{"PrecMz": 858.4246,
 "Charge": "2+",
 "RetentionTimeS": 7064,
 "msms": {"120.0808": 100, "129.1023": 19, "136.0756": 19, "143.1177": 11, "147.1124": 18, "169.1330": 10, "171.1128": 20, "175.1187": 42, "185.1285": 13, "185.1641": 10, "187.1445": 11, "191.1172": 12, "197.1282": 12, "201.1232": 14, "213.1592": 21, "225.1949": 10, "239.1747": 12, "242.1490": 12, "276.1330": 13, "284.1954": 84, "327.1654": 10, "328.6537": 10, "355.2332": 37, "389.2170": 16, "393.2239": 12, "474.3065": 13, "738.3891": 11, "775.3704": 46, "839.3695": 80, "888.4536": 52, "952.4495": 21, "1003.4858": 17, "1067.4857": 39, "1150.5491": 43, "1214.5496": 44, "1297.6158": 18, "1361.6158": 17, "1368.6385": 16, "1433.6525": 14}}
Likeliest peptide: GLIAFFDLPM[Oxidation]SDFAR (confidence 0.99)
Mods: oxidation on M10
Chemical formula: C80H118N18O22S
Matched intensity: 71%
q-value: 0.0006
Neutral mass: 1714.835 Da
Residues whose order the peaks leave open: G1-L2, P9-D12, F13-A14
Assigned peaks:
120.0808	immonium F
143.1177	a2
171.1128	b2
175.1187	y1
185.1285	int. IA
284.1954	b3
355.2332	b4
393.2239	y3
775.3704	y7-CH4SO
839.3695	y7
888.4536	y8-CH4SO
952.4495	y8
1003.4858	y9-CH4SO
1067.4857	y9
1150.5491	y10-CH4SO
1214.5496	y10
1297.6158	y11-CH4SO
1361.6158	y11

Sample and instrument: Proteolysis was carried out with trypsin. Instrument | Q Exactive HF.